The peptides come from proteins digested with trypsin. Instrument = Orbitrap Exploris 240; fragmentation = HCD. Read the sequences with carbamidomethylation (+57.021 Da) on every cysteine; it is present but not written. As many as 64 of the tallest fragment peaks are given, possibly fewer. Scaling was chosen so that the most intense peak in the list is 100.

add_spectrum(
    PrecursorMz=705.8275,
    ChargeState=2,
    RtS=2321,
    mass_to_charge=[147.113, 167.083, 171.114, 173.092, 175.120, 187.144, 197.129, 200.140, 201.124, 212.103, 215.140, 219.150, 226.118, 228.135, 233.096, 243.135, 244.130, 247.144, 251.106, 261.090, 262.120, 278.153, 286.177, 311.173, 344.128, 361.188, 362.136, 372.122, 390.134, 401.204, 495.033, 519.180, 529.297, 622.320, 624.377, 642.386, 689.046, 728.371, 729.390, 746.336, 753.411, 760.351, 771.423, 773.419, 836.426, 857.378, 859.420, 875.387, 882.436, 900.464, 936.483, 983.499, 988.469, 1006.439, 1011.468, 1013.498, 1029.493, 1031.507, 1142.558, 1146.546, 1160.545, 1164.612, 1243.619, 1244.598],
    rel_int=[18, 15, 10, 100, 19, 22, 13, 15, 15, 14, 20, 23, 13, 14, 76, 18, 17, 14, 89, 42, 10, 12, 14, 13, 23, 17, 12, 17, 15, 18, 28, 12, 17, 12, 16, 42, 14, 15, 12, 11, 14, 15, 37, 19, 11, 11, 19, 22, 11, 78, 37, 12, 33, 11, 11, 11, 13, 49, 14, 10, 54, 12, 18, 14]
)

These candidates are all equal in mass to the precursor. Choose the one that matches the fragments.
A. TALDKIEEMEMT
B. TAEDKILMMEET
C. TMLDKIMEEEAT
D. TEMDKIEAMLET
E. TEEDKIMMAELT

It is A, TALDKIEEMEMT. b and y ion matches: 10 for A, 2 for B, 1 for C, 1 for D and 1 for E.

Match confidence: confident, 99%
Annotated peaks: {"173.092": "b2", "215.140": "internal IE-CO", "233.096": "y2-H2O", "243.135": "internal IE", "244.130": "internal DK", "251.106": "y2", "261.090": "internal EM", "286.177": "b3", "362.136": "y3-H2O", "372.122": "internal EEM-H2O", "390.134": "internal EEM", "401.204": "b4", "529.297": "b5", "624.377": "b6-H2O", "642.386": "b6", "753.411": "b7-H2O", "771.423": "b7", "900.464": "b8", "1013.498": "b9-H2O", "1031.507": "b9", "1160.545": "b10"}